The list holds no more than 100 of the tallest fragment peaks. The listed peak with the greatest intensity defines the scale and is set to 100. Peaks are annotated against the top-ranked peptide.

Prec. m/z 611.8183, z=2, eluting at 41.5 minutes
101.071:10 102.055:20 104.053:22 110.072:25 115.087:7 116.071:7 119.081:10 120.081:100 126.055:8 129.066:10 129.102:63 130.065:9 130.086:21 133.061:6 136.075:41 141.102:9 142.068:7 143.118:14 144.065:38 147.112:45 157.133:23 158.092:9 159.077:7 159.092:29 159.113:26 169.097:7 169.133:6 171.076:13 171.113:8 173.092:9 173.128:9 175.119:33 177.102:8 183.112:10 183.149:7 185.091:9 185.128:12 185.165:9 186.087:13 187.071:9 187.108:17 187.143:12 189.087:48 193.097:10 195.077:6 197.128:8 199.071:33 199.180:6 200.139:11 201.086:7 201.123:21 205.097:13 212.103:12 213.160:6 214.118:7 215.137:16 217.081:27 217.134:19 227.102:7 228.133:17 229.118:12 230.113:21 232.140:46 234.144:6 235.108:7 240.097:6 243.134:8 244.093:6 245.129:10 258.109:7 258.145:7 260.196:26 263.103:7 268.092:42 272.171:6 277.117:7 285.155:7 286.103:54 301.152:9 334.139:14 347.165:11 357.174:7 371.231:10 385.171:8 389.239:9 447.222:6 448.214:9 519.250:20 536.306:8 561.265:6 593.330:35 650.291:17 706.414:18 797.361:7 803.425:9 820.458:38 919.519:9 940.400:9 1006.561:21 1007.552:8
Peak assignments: y1 147.112, y2 260.196, y3 389.239, y4 536.306, y5 593.330, y6 706.414, y7 820.458, y8 919.519, y9 1006.561, b2 217.081, y1-H2O 129.102, y1-NH3 130.086, y3-H2O 371.231, y7-NH3 803.425, b2-H2O 199.071, b3-H2O 286.103, b4-H2O 385.171, a2 189.087, internal NLG 285.155, internal SVN 301.152, internal GFE 334.139, internal LGFE 447.222, immonium E 102.055, immonium F 120.081
Candidate peptides: {"DTSVNLGFEIK": "99%"}
Modified residues: none; Formula: C54H87N13O19; Theoretical neutral mass: 1221.6241 Da; Cleavages seen: 9 of 10; Neutral mass: 1221.622 Da; Residues the ladder does not order: D1-T2

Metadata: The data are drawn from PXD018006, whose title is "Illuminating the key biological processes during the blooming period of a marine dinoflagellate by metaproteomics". Species of origin: Prorocentrum donghaiense. The sample: material: cells (field phytoplankton); setting: coastal sea, dinoflagellate bloom area; extract: tryptic peptides, high-pH reversed-phase fraction. Proteolytic enzyme: trypsin. Acquisition: HCD on Q Exactive HF.